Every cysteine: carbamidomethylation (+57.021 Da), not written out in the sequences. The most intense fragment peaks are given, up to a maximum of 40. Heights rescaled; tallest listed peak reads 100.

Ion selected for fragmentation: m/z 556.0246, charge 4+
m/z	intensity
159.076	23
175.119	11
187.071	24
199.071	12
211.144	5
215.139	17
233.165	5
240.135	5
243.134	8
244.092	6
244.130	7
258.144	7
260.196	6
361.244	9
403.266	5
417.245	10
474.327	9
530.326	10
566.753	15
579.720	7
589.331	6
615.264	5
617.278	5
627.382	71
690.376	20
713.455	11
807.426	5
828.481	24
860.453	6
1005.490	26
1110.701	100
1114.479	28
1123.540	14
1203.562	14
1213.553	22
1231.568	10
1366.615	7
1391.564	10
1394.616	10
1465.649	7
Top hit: GGDLHHHFSGSVYAEPLLER - 0.90
PTMs: none
Calculated mass: 2220.0712 Da
Backbone bonds with an ion: 9 of 19
Peak annotations: 175.119 -> y1 +R | 417.245 -> y3 +LE | 530.326 -> y4 +L | 627.382 -> y5 +P | 617.278 -> b6 | 566.753 -> b11^2 | 1231.568 -> b12 +V | 1394.616 -> b13 +Y | 1465.649 -> b14 +A | 1114.479 -> b11-H2O | 1213.553 -> b12-H2O | 1203.562 -> a12 | 244.130 -> int. GSV

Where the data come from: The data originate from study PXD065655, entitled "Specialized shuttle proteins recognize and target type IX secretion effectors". The sample analysed here came from Flavobacterium johnsoniae. The enzyme used for digestion was trypsin. Instrument for these spectra: Q Exactive Plus. Charge deconvolution was applied to those fragments whose charge was readable.